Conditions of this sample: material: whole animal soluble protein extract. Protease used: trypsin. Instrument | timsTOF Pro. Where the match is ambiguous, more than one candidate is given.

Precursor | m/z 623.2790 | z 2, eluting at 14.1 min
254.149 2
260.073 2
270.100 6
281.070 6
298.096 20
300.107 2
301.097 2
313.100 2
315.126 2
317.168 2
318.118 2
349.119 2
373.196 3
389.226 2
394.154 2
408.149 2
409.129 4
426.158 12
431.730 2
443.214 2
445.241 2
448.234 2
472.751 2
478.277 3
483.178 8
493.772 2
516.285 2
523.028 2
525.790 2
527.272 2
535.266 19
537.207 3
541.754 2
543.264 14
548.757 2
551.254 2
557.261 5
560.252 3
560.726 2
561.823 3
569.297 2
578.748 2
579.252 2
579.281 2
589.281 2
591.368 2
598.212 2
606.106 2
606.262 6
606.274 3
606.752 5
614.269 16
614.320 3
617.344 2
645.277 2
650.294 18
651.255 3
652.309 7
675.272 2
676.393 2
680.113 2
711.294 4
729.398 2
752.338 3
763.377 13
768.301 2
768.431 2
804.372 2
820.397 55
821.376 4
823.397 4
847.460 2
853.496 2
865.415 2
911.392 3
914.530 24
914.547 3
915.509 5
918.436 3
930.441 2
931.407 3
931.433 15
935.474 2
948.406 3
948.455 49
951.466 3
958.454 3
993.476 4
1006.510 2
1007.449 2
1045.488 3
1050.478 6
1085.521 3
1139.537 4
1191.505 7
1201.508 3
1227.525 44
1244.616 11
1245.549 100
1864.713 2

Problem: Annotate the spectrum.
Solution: 448.23 [y3 +LC(+57.02)R] | 535.27 [y4 +S] | 650.29 [y5 +D] | 763.38 [y6 +I] | 820.40 [y7 +G] | 948.46 [y8 +Q] | 1085.52 [y9 +H] | 543.26 [y9++] | 298.10 [b2 +C(+57.02)H] | 426.16 [b3 +Q] | 483.18 [b4 +G] | 711.29 [b6 +ID] | 911.39 [b8 +SL] | 318.12 [y2-NH3] | 930.44 [y8-H2O] | 931.43 [y8-NH3] | 408.15 [b3-H2O] | 409.13 [b3-NH3] | 270.10 [a2] | 614.27 [precursor-H2O++] | 1245.55 [precursor]

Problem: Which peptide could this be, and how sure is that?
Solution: C(+57.02)HQGIDSLC(+57.02)R
Match probability: 99%
Alternatives: none in contention

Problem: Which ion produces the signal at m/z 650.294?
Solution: The peak at m/z 650.294 is assigned to y5, which represents the last 5 residues (DSLCR), charge 1+.